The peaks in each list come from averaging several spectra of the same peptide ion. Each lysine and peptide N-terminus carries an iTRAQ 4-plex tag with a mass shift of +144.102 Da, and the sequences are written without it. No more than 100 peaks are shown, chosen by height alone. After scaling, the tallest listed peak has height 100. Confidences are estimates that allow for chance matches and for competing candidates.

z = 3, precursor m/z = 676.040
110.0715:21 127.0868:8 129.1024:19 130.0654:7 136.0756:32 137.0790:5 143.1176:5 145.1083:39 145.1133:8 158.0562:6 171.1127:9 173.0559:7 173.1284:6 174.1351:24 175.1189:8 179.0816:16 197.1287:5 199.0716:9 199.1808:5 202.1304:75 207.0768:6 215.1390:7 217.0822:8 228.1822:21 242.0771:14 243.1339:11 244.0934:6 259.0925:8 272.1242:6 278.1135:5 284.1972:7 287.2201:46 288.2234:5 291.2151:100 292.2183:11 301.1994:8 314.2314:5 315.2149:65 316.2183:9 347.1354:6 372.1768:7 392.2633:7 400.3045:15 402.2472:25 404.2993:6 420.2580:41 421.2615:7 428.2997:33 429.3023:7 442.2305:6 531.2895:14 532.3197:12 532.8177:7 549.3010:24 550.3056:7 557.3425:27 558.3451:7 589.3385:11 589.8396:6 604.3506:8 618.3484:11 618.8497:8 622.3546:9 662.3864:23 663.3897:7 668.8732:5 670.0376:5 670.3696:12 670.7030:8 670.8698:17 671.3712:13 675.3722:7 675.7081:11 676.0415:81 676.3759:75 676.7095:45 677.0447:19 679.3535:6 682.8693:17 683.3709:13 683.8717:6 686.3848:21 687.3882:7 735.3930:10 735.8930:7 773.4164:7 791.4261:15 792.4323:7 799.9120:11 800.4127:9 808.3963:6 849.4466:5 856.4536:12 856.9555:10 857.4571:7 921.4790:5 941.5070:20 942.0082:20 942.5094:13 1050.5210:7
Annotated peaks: 291.2151 y1 +K; 420.2580 y2 +E; 549.3010 y3 +E; 662.3864 y4 +I; 791.4261 y5 +E; 532.3197 y6^2+ +K; 589.3385 y7^2+ +N; 670.8698 y8^2+ +Y; 735.3930 y9^2+ +E; 799.9120 y10^2+ +E; 856.4536 y11^2+ +L; 202.1304 b1 +G; 315.2149 b2 +I; 428.2997 b3 +L; 557.3425 b4 +E; 686.3848 b5 +E; 849.4466 b6 +Y; 618.3484 b8^2+ +NK; 682.8693 b9^2+ +E; 402.2472 y2-H2O; 531.2895 y3-H2O; 773.4164 y5-H2O; 174.1351 a1; 287.2201 a2; 400.3045 a3; 670.0376 parent-H2O^3+; 670.3696 parent-NH3^3+; 676.0415 parent^3+; 215.1390 int. LE-CO; 243.1339 int. LE; 259.0925 int. EE; 278.1135 int. YN; 372.1768 int. LEE; 550.3056 int. YNK; 679.3535 int. EYNK; 136.0756 imm(Y); 145.1083 tag ion; 137.0790 imm(Y) iso1; 288.2234 a2 iso1; 292.2183 y1 iso1; 316.2183 b2 iso1; 421.2615 y2 iso1; 429.3023 b3 iso1; 532.8177 y6^2+ iso1; 558.3451 b4 iso1; 589.8396 y7^2+ iso1; 618.8497 b8^2+ iso1; 663.3897 y4 iso1; 670.7030 parent-NH3^3+ iso1; 671.3712 y8^2+ iso1; 676.3759 parent^3+ iso1; 676.7095 parent^3+ iso2; 677.0447 parent^3+ iso3; 683.3709 b9^2+ iso1; 683.8717 b9^2+ iso2; 687.3882 b5 iso1; 735.8930 y9^2+ iso1; 792.4323 y5 iso1; 800.4127 y10^2+ iso1; 856.9555 y11^2+ iso1; 857.4571 y11^2+ iso2
Top hit: GILEEYNKEIEEK 0.99
Molecular formula: C82[13C]9H148N19[15N]3O29; Cleavages seen: 12 of 12; Order taken from the database: none

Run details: The analysed material came from Plasmodium falciparum. How were the ions fragmented? By HCD.